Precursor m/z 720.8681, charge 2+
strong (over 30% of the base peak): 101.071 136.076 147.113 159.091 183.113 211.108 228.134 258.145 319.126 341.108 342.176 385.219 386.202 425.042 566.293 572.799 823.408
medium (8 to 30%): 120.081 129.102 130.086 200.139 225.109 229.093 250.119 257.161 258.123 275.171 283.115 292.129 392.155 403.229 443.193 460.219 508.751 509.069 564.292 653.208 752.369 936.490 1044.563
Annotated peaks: 101.071: immonium Q, 129.102: y1-H2O, 130.086: y1-NH3, 136.076: immonium Y, 147.113: y1, 159.091: immonium W, 200.139: a2, 211.108: b2-NH3, 228.134: b2, 229.093: int NN, 257.161: y2-H2O, 258.123: int AW, 258.145: y2-NH3, 275.171: y2, 292.129: int YQ, 342.176: b3, 385.219: y3-H2O, 386.202: y3-NH3, 392.155: int NNY, 403.229: y3, 566.293: y4, 752.369: y5, 823.408: y6, 936.490: y7
Candidate: INNYLAWYQQK
Probability correct: 0.99
Theoretical neutral mass: 1439.7197 Da
Error: +1.3 ppm
Matched intensity: 57%
Backbone bonds with an ion: 9 of 10
Observed mass: 1439.722 Da
Cleavage: one end was not made by the enzyme

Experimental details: Sample origin: Rattus norvegicus. Sample conditions: method: nanoLC-MS/MS, data-dependent acquisition, label-free. The protease used was trypsin.